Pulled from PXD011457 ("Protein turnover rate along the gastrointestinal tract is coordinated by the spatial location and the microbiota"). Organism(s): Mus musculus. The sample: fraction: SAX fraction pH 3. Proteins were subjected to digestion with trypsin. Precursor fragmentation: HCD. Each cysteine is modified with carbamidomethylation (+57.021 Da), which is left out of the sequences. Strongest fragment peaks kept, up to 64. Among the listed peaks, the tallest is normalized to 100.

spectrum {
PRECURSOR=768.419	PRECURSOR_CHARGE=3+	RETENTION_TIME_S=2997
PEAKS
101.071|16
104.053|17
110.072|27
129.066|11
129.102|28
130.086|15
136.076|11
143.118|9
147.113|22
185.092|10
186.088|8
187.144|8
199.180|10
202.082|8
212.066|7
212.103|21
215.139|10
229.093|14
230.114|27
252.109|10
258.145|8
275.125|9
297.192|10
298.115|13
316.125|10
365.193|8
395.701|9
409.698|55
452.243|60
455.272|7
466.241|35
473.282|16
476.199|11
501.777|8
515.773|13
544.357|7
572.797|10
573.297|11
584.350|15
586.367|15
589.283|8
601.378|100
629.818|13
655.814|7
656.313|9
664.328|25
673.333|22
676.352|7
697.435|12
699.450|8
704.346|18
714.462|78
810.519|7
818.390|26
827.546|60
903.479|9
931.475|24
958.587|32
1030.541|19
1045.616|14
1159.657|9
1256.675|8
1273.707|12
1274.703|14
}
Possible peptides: {"GATLSHHNIVNNSMLIGQRLK": "almost certain"}
Mods: none
Molecular formula: C98H167N33O29S
Cleavages seen: 14 of 20
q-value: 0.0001
Source protein: Medium-chain acyl-CoA ligase ACSF2, mitochondrial (Acsf2, Q8VCW8)
Protein positions: 272-292
Neutral mass: 2302.235 Da
Order not fixed by the main ion series: G1-A2, L4-H7, Q18-L20
Ion assignments: 101.071 (a2) | 104.053 (M immonium) | 110.072 (H immonium) | 129.066 (b2) | 129.102 (y1-H2O) | 130.086 (y1-NH3) | 147.113 (y1) | 186.088 (int(GQ)) | 187.144 (int(TL-CO)) | 202.082 (int(NS)) | 212.103 (b3-H2O) | 215.139 (int(TL)) | 229.093 (int(NN)) | 230.114 (b3) | 252.109 (int(HN)) | 275.125 (int(HH)) | 298.115 (int(NNS-H2O)) | 316.125 (int(NNS)) | 365.193 (int(HNI)) | 409.698 (b8(2+)) | 455.272 (int(IGQR)) | 466.241 (b9(2+)) | 476.199 (int(SHHN)) | 515.773 (b10(2+)) | 544.357 (y4) | 572.797 (b11(2+)) | 573.297 (b11(2+) iso1) | 584.350 (y5-NH3) | 601.378 (y5) | 629.818 (b12(2+)) | 664.328 (b13-H2O(2+)) | 673.333 (b13(2+)) | 676.352 (a7) | 697.435 (y6-NH3) | 704.346 (b7) | 714.462 (y6) | 810.519 (y7-NH3) | 818.390 (b8) | 827.546 (y7) | 903.479 (a9) | 931.475 (b9) | 958.587 (y8) | 1030.541 (b10) | 1045.616 (y9) | 1159.657 (y10) | 1256.675 (y11-NH3) | 1273.707 (y11) | 1274.703 (y11 iso1)